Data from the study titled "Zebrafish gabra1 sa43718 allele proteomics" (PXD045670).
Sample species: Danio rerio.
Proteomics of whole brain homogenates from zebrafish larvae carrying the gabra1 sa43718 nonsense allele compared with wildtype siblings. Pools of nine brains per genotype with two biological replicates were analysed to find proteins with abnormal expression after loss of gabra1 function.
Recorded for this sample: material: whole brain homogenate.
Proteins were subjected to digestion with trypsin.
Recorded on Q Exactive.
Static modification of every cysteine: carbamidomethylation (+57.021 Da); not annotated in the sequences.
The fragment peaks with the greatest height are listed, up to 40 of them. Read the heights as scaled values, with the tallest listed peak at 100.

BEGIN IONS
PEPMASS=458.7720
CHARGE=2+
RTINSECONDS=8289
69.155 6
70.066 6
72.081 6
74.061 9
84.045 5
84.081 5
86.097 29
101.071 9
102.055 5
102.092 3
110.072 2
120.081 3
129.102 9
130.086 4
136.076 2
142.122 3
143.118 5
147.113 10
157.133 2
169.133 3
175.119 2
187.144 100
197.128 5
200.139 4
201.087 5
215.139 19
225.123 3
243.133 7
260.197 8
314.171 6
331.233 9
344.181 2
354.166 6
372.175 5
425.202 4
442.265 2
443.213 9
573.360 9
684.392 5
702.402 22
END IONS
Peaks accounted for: {"y1": 147.113, "y2": 260.197, "y3": 331.233, "y5": 573.360, "y6": 702.402, "b2": 215.139, "b3": 344.181, "y1-H2O": 129.102, "y1-NH3": 130.086, "y4-H2O": 442.265, "y6-H2O": 684.392, "b2-H2O": 197.128, "a1": 74.061, "a2": 187.144, "internal EA": 201.087, "internal LE-H2O": 225.123, "internal LE": 243.133, "internal IEA": 314.171, "internal EIE-H2O": 354.166, "internal EIE": 372.175, "internal EIEA": 443.213, "Imm-E-H2O": 84.045, "Imm-K-NH3": 84.081, "Imm-L/I": 86.097, "Imm-E": 102.055}
ID: TLEIEALK, confident, 99%
Theoretical neutral mass: 915.5277 Da
Precursor error: +1.9 ppm
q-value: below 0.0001
Precursor neutral mass: 915.529 Da